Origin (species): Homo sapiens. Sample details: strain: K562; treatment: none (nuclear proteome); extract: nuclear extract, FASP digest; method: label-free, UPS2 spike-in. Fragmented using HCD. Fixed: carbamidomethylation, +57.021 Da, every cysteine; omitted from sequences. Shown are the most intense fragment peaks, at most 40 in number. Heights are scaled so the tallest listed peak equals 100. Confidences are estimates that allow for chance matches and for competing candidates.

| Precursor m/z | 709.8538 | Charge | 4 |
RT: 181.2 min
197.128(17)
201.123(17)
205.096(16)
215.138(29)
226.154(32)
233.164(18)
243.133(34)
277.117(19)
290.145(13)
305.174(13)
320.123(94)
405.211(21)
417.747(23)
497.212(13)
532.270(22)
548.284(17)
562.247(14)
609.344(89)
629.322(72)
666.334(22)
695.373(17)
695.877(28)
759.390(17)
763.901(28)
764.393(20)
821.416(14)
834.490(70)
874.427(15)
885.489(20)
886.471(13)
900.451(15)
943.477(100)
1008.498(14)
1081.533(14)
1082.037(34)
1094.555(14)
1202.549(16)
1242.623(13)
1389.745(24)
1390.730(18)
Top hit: FGDLELFEPFDHPEESIPKPVHTR
Assignment confidence: 0.90
Chemical formula: C131H190N32O39; Theoretical neutral mass: 2835.3868 Da; Precursor error: -0.2 ppm; Intensity explained: 74%; Protein match: Zinc finger CCHC domain-containing protein 8 (ZCCHC8, Q6NZY4); Taxon: Homo sapiens; Neutral mass: 2835.386 Da
Annotated peaks: 609.344 = y5; 305.174 = y5++; 834.490 = y7; 417.747 = y7++; 1389.745 = y12; 695.373 = y12++; 763.901 = y13++; 821.416 = y14++; 943.477 = y16++; 629.322 = y16+++; 1081.533 = y18++; 205.096 = b2; 320.123 = b3; 562.247 = b5; 197.128 = internal-PV; 201.123 = internal-SI; 215.138 = internal-LE-CO; 226.154 = internal-PK; 243.133 = internal-LE; 277.117 = internal-FE; 497.212 = internal-PFDH; 695.877 = y12++ M+1; 1082.037 = y18++ M+1